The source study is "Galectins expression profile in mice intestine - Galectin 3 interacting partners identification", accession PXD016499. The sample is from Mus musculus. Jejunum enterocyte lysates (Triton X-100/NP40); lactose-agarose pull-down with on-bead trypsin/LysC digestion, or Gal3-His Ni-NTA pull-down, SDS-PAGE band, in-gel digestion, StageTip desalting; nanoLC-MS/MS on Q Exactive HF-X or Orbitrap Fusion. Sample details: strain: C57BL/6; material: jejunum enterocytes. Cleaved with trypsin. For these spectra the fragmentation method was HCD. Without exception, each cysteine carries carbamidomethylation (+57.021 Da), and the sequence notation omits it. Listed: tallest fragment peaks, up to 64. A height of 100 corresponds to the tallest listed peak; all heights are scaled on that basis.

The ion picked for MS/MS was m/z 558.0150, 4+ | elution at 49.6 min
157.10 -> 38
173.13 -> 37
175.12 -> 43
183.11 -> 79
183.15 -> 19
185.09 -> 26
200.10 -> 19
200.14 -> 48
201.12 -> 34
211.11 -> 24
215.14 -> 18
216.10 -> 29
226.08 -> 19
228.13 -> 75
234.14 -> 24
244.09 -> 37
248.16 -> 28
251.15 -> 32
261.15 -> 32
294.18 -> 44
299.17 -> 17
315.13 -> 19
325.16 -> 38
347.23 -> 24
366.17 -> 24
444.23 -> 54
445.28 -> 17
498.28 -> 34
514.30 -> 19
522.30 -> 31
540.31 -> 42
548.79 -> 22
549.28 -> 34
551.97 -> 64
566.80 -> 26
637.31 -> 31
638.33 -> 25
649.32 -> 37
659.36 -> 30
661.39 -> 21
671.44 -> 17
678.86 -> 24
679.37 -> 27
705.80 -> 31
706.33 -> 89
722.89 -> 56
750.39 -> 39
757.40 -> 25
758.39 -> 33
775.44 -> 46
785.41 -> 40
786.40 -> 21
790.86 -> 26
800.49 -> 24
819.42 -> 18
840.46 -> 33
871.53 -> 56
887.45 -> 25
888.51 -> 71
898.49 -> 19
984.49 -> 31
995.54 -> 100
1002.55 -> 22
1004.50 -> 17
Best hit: [+26.0157]-ASFNHFDKDHGGALGPEEFK (30%)
Measured neutral mass: 2228.031 Da
Explained peaks: y2+ +FK 294.18, y5+ +PEE 649.32, y5++ 325.16, y6+ +G 706.33, y7+ +L 819.42, y10+ +GGA 1004.50, b2+ +[+26.0157]-AS 185.09, b13++ 705.80, b15++ +LG 790.86, a2+ 157.10